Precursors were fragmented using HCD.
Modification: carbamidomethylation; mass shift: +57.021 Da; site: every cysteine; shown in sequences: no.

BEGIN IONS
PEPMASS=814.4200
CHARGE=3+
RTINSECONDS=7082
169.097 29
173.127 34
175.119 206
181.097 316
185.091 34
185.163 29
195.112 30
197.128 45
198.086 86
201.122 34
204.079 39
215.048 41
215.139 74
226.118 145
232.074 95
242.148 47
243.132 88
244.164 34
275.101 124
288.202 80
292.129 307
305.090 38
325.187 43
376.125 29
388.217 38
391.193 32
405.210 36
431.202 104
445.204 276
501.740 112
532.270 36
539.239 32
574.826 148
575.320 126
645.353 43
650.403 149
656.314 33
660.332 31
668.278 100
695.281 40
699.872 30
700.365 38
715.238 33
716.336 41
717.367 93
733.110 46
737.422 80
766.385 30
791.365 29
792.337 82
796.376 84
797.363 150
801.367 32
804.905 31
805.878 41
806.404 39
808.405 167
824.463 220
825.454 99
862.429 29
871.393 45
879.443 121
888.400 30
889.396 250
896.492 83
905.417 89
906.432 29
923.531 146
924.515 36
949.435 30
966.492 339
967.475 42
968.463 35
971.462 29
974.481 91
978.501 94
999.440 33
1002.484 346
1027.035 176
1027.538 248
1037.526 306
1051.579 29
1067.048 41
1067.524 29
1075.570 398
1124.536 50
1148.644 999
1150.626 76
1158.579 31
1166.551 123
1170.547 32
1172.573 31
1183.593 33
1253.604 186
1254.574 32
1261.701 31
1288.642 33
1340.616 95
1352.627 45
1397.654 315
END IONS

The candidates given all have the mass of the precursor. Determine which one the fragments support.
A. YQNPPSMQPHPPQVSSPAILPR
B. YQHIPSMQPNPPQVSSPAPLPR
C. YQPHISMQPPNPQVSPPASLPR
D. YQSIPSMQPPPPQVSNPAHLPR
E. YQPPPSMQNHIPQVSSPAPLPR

Answer: E

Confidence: near certain
Ions assigned:
175.119	y1
275.101	b2-17
292.129	b2
325.187	internal PQV
574.826	y11^2
650.403	y6
737.422	y7
801.367	b7
808.405	p-18^3
824.463	y8
923.531	y9
971.462	b18-18^2
978.501	y18^2
1027.035	y19^2
1027.538	y19^2 iso1
1051.579	y10
1067.048	y20-17^2
1075.570	y20^2
1148.644	y11
1261.701	y12